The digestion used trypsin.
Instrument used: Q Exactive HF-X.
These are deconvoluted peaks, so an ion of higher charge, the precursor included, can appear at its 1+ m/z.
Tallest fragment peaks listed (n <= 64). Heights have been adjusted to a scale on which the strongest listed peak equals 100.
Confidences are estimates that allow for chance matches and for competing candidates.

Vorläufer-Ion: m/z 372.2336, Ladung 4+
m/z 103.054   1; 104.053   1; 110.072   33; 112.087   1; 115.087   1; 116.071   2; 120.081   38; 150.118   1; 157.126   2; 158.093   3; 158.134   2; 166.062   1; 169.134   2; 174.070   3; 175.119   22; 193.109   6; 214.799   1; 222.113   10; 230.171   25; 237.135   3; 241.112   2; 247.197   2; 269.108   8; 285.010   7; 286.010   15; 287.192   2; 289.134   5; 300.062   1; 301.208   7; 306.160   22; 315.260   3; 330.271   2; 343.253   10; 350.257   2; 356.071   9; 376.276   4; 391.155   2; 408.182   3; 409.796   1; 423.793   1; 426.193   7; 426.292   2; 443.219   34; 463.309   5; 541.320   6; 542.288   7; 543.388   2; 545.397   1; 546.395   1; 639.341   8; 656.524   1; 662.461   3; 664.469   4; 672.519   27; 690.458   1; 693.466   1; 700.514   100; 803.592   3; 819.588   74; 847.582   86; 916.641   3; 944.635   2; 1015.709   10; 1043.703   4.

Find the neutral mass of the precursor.
1484.905 Da. Working: subtract the proton mass 1.00728 from the m/z, then multiply by 4.

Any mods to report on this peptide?
Yes, a TMT 6/10/11-plex tag on the N-terminus and a TMT 6/10/11-plex tag on K2.

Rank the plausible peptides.
1. [TMT6plex]-LK[TMT6plex]FPVHMR (99%)

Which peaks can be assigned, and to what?
y1+ 175.119
y2+ 306.160
y3+ 443.219
y3++ 222.113
y4+ 542.288
y5+ 639.341
b1+ 343.253
b2+ 700.514
b3+ 847.582
b4+ 944.635
b5+ 1043.703
y1-NH3+ 158.093
y2-NH3+ 289.134
y3-NH3+ 426.193
a1+ 315.260
a2+ 672.519
a3+ 819.588
a4+ 916.641
a5+ 1015.709
int(VH) 237.135
int(HM-CO) 241.112
int(HM) 269.108
imm M 104.053
imm H 110.072
imm R-NH3 112.087
imm F 120.081
whole tag 230.171

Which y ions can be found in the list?
y1, y2, y3, y4 and y5.